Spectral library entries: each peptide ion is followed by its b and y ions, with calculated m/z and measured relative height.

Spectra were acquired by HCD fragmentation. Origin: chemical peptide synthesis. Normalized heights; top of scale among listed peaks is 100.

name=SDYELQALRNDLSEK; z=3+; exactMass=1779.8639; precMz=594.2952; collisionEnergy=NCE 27
mz|Rel. Int.|Ion
147.1128|9|y1
203.0663|28|b2
363.1874|3|y3
366.1296|8|b3
431.2249|3|y7^2
476.2715|6|y4
487.7669|6|y8^2
495.1722|5|b4
523.2855|12|y9^2
587.3148|28|y10^2
643.8568|65|y11^2
705.3414|3|y6
708.3781|62|y12^2
709.8492|5|b12^2
789.9097|100|y13^2
847.4232|17|y14^2
974.5266|3|y8
1076.5371|2|b9

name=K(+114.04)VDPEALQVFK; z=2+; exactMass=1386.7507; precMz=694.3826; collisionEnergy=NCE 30
mz|Rel. Int.|Ion
147.1128|12|y1
294.1812|21|y2
342.2136|23|b2
377.6901|2|b6^2
393.2496|9|y3
434.2322|4|b7^2
457.2405|40|b3
466.2660|2|y8^2
498.2614|2|b8^2
521.3082|8|y4
547.7957|4|b9^2
634.3923|8|y5
683.3359|3|b5
705.4294|8|y6
754.3730|11|b6
834.4720|3|y7
867.4570|7|b7
931.5247|100|y8
995.5156|9|b8
1046.5516|95|y9
1094.5841|7|b9
1145.6201|12|y10
1241.6525|3|b10

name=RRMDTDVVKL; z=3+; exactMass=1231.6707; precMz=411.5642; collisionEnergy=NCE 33
mz|Rel. Int.|Ion
132.1019|7|y1
260.1969|4|y2
280.1421|12|b4^2
388.1794|100|b6^2
437.7136|21|b7^2
487.2478|8|b8^2
551.2953|4|b9^2
775.3516|4|b6
874.4200|3|b7

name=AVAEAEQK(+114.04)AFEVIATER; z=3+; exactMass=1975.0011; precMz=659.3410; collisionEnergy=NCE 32
mz|Rel. Int.|Ion
171.1128|69|b2
175.1190|19|y1
242.1499|21|b3
295.1689|3|y5^2
304.1616|7|y2
371.1925|13|b4
405.2092|31|y3
442.2296|8|b5
476.2463|100|y4
571.2722|14|b6
589.3304|99|y5
639.3461|7|y10^2
644.8120|2|b11^2
688.3988|77|y6
699.3308|6|b7
703.3754|5|y11^2
803.4152|11|y13^2
817.4414|72|y7
903.4550|10|y15^2
941.4687|5|b8
964.5098|76|y8
1012.5058|9|b9
1035.5470|67|y9
1277.6848|21|y10
1288.6168|4|b11
1405.7434|5|y11

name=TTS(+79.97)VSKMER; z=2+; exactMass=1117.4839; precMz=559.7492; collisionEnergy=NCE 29
mz|Rel. Int.|Ion
175.1190|19|y1
203.1026|33|b2
304.1616|10|y2
325.6682|4|y5^2
370.1010|5|b3
375.2024|11|y6^2
435.2020|28|y3
458.7015|30|y7^2
509.2254|9|y8^2
563.2970|26|y4
650.3290|95|y5
749.3975|100|y6
916.3958|21|y7

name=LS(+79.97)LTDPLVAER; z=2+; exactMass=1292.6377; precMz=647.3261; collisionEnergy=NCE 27
mz|Rel. Int.|Ion
175.1190|4|y1
281.0897|8|b2
304.1616|4|y2
342.7056|7|y6^2
375.1987|22|y3
394.1738|1|b3
400.2191|2|y7^2
450.7429|2|y8^2
474.2671|8|y4
507.2849|1|y9^2
587.3511|3|y5
610.2484|8|b5
684.4039|100|y6
799.4308|37|y7
900.4785|42|y8
919.4536|1|b8
1013.5626|12|y9
1180.5609|4|y10

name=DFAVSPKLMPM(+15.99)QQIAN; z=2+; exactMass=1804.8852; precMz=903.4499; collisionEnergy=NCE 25
mz|Rel. Int.|Ion
133.0608|10|y1
204.0979|13|y2
263.1026|23|b2
317.1819|13|y3
334.1397|81|b3
433.2082|36|b4
445.2405|7|y4
520.2402|27|b5
543.7863|2|b10^2
573.2991|4|y5
617.2930|3|b6
643.8334|6|y11^2
681.3333|14|b12^2
687.3494|7|y12^2
745.3625|95|b13^2
801.9045|77|b14^2
817.3873|52|y7
837.4231|23|b15^2
858.4720|15|b8
948.4277|6|y8
989.5125|100|b9
1061.5118|2|y9
1233.6006|14|b11
1286.6595|12|y11
1361.6592|8|b12
1373.6915|13|y12
1489.7178|3|b13